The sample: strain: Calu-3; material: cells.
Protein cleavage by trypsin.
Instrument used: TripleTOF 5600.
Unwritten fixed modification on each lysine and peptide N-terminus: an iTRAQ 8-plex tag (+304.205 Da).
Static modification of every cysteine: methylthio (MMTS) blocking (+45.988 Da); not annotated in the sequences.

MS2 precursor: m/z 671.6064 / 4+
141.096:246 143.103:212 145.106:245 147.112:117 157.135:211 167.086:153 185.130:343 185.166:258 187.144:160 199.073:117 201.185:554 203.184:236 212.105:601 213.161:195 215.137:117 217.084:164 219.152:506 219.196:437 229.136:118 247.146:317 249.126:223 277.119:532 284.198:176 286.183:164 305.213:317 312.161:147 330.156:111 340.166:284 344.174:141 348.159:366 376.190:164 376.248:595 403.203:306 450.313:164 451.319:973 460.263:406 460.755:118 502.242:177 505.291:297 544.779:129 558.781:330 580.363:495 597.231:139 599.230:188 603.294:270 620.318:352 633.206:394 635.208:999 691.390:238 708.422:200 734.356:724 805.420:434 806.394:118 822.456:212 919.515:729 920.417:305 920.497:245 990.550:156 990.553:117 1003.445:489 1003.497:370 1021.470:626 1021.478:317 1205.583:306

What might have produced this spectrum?
AEDNADTLALVFEAPNQEK (confidence 99%)

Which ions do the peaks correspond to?
284.198 [ALV internal], 305.213 [whole tag], 376.248 [b1], 451.319 [y1], 460.263 [y5²⁺], 505.291 [b2], 580.363 [y2], 620.318 [b3], 691.390 [y3-NH3], 708.422 [y3], 734.356 [b4], 805.420 [y4-NH3], 822.456 [y4], 919.515 [y5], 920.417 [b6], 990.553 [y6], 1003.445 [b7-H2O], 1021.470 [b7], 1205.583 [b9]

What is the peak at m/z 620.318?
The signal at m/z 620.318 corresponds to b3, namely the first 3 residues (AED), charge 1+.

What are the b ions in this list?
b1, b2, b3, b4, b6, b7 and b9.

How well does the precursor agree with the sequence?
A theoretical m/z of 671.6063 puts the error at +0.1 ppm.